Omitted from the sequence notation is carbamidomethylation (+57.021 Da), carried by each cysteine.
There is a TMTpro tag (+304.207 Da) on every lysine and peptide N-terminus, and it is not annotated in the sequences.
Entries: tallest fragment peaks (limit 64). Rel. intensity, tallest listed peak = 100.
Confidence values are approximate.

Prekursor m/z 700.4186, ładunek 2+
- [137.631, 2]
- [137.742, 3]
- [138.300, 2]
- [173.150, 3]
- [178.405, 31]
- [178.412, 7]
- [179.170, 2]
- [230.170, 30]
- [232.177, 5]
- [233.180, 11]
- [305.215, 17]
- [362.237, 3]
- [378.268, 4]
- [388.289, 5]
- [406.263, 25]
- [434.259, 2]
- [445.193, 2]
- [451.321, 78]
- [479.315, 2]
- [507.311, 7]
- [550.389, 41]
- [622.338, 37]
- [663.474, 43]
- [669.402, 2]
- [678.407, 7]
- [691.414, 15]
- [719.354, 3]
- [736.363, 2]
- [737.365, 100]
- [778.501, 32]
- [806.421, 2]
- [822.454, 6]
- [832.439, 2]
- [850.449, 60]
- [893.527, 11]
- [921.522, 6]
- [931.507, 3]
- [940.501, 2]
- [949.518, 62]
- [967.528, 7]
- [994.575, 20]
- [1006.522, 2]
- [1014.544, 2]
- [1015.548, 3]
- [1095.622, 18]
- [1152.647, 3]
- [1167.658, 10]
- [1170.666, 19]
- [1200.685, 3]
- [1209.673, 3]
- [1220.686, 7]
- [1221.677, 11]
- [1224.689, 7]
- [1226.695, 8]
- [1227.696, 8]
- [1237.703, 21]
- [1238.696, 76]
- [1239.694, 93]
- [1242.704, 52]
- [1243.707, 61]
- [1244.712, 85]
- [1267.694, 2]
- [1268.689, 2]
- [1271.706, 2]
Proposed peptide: TTDDIVK - confident, 99%
Elemental formula: C49[13C]14H108N10[15N]4O20
Monoisotopic mass: 1398.8215 Da
Matched intensity: 48%
Bond coverage: 6 of 6
Source protein: Rab-like protein 6 (RABL6, Q3YEC7)
Protein's organism: Homo sapiens
Peak labels: 737.365 is b4; 451.321 is y1; 949.518 is b6; 850.449 is b5; 663.474 is y3; 550.389 is y2; 622.338 is b3; 778.501 is y4; 406.263 is b1; 994.575 is y6; 305.215 is tag ion; 691.414 is parent-H2O^2; 893.527 is y5; 507.311 is b2; 921.522 is a6; 822.454 is a5; 378.268 is a1; 719.354 is b4-H2O; 931.507 is b6-H2O; 832.439 is b5-H2O; 479.315 is a2; 445.193 is int. TDDI

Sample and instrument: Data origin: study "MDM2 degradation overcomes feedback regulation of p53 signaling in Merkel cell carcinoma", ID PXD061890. The sample comes from Homo sapiens. The peptides result from digestion with trypsin. Precursors were fragmented using HCD; instrument: Orbitrap Fusion Lumos.